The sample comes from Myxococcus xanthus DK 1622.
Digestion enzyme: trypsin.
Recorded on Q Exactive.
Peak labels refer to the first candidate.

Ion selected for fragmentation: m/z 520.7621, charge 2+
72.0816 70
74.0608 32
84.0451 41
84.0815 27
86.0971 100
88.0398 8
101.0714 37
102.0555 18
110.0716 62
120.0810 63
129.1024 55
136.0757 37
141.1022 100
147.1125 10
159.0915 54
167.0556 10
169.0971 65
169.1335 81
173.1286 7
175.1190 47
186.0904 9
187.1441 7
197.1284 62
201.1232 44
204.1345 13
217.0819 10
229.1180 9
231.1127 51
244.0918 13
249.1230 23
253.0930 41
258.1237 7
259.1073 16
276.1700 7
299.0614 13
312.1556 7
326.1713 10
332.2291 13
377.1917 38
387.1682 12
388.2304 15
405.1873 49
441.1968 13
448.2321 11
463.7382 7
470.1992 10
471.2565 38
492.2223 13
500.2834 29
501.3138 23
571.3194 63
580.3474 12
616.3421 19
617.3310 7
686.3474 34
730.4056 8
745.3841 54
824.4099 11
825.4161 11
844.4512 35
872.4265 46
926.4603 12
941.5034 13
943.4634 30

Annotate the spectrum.
175.1190 y1, 500.2834 y4, 571.3194 y5, 686.3474 y6, 872.4265 y7, 943.4634 y8, 169.0971 b2, 470.1992 b4, 141.1022 a2, 326.1713 internal PVE, 72.0816 immonium V, 84.0451 immonium E-H2O, 88.0398 immonium D, 102.0555 immonium E, 159.0915 immonium W

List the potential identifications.
PAWDAPVER
P(correct): 0.99

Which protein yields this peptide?
Aminopeptidase (MXAN_7158, Q1CWF2), residues 381 to 389.

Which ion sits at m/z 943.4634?
The ion at m/z 943.4634 is y8, corresponding to the last 8 residues (AWDAPVER), charge 1+.

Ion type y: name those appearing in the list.
y1, y4, y5, y6, y7 and y8.

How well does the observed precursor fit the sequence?
The deviation from the calculated m/z of 520.7616 is +0.9 ppm.